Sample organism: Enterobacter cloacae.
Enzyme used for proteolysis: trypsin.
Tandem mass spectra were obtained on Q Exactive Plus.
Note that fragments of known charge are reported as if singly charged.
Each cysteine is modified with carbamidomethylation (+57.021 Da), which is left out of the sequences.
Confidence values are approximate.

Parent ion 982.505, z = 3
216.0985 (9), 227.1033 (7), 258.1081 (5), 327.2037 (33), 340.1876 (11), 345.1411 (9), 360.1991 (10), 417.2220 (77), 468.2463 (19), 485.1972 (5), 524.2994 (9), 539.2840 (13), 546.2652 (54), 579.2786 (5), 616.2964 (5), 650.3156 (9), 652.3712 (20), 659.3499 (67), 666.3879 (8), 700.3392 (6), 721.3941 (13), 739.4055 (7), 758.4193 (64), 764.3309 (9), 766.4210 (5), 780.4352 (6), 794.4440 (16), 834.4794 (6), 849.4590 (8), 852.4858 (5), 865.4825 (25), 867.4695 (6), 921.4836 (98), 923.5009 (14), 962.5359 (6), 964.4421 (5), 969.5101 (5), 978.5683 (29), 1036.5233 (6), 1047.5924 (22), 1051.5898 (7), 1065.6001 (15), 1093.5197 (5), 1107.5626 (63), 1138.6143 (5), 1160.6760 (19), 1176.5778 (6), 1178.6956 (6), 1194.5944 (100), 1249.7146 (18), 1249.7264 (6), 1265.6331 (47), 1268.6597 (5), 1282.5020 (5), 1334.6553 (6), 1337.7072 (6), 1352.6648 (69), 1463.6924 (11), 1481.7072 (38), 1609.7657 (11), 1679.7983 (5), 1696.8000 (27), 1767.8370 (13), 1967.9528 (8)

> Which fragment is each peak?
y3 360.20, y4 417.22, y5 546.27, y6 659.35, y7 758.42, y8 921.48, y9 1107.56, y10 1194.59, y11 1265.63, y12 1352.66, y13 1481.71, y14 1609.77, y15 1696.80, y16 1767.84, y18 1967.95, b3 327.20, b6 666.39, b7 794.44, b8 865.48, b9 978.57, b10 1065.60, b12 1249.71, y10-18 1176.58, y12-18 1334.66, y13-18 1463.69, b10-18 1047.59, b11-18 1160.68, internal-SQ 216.10, internal-PE 227.10, internal-QE 258.11, internal-PEL 340.19, internal-SQE 345.14, internal-QPEL 468.25, internal-PELQA 539.28, internal-PELQAL 652.37

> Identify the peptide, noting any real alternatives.
VVQPELQALSLASQESASWYVLEGGQR
Confidence in the match: 99%

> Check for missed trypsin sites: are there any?
None present.

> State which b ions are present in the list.
b3, b6, b7, b8, b9, b10 and b12.

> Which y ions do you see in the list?
y3, y4, y5, y6, y7, y8, y9, y10, y11, y12, y13, y14, y15, y16 and y18.

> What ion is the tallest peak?
The peak at m/z 1194.5944 is assigned to y10, which represents the last 10 residues (SWYVLEGGQR), charge 1+.